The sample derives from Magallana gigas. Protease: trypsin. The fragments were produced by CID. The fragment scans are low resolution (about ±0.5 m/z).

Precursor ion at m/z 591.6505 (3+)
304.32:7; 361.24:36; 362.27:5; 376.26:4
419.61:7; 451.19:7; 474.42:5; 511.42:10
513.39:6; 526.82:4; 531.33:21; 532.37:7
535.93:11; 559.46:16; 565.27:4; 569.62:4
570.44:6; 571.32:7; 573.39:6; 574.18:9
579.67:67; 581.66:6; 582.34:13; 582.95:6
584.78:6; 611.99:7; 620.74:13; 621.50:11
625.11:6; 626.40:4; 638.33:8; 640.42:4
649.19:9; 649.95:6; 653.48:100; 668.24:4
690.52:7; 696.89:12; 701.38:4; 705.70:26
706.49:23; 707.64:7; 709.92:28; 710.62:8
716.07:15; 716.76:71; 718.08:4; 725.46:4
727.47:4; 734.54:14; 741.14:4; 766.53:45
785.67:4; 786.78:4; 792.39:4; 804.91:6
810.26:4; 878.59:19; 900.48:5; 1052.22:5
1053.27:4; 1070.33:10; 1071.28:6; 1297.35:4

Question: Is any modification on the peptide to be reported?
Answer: No, none.

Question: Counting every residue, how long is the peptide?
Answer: It has 15 residues.

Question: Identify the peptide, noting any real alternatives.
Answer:
#1 QILLGMFDQTIHTQK (secure)

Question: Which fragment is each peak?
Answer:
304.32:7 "none"; 361.24:36 "none"; 362.27:5 "none"; 376.26:4 "y3"
419.61:7 "none"; 451.19:7 "none"; 474.42:5 "none"; 511.42:10 "y13 3+"
513.39:6 "y4"; 526.82:4 "none"; 531.33:21 "none"; 532.37:7 "none"
535.93:11 "none"; 559.46:16 "y9 2+"; 565.27:4 "none"; 569.62:4 "none"
570.44:6 "none"; 571.32:7 "none"; 573.39:6 "none"; 574.18:9 "b10 2+"
579.67:67 "none"; 581.66:6 "none"; 582.34:13 "none"; 582.95:6 "none"
584.78:6 "none"; 611.99:7 "none"; 620.74:13 "none"; 621.50:11 "none"
625.11:6 "none"; 626.40:4 "y5"; 638.33:8 "b6-H2O"; 640.42:4 "none"
649.19:9 "none"; 649.95:6 "none"; 653.48:100 "y11 2+"; 668.24:4 "none"
690.52:7 "none"; 696.89:12 "none"; 701.38:4 "none"; 705.70:26 "none"
706.49:23 "none"; 707.64:7 "none"; 709.92:28 "y12 2+"; 710.62:8 "none"
716.07:15 "none"; 716.76:71 "none"; 718.08:4 "none"; 725.46:4 "none"
727.47:4 "y6"; 734.54:14 "none"; 741.14:4 "none"; 766.53:45 "y13 2+"
785.67:4 "none"; 786.78:4 "none"; 792.39:4 "none"; 804.91:6 "none"
810.26:4 "none"; 878.59:19 "none"; 900.48:5 "b8-H2O"; 1052.22:5 "none"
1053.27:4 "none"; 1070.33:10 "none"; 1071.28:6 "none"; 1297.35:4 "none"

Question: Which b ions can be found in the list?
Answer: b10.

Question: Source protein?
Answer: Peptidase M3A/M3B catalytic domain-containing protein (A0A8W8I696), residues 538 to 552 (not unique: other genes encoding it, 10).

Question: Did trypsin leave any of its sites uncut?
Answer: None.

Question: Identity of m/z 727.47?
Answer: m/z 727.47 is assigned as y6, that is, the last 6 residues (TIHTQK), charge 1+.